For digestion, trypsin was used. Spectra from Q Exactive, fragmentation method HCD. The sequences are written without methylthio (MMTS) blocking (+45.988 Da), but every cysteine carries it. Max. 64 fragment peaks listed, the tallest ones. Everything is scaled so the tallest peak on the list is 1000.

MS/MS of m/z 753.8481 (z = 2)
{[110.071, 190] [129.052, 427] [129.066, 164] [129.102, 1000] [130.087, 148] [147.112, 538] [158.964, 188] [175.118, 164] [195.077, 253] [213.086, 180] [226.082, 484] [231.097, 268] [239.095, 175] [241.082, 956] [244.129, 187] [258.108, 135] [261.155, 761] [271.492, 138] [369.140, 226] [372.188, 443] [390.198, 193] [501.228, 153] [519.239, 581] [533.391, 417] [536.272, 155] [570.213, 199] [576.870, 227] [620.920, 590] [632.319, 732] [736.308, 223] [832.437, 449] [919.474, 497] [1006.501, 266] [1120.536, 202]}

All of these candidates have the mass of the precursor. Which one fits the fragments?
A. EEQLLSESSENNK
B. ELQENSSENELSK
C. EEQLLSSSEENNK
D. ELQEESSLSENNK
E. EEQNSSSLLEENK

E
Matches (b and y ions) = 3 for A, 1 for B, 3 for C, 2 for D and 9 for E.

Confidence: almost certain, 99%
Fragment matches:
y1-H2O: 129.102
y1-NH3: 130.087
y1: 147.112
a2: 231.097
b2-H2O: 241.082
y2-NH3: 244.129
internal EQ: 258.108
y2: 261.155
b3-H2O: 369.140
y3-H2O: 372.188
y3: 390.198
y4-H2O: 501.228
y4: 519.239
b5-H2O: 570.213
y5: 632.319
y7: 832.437
y8: 919.474
y9: 1006.501
y10: 1120.536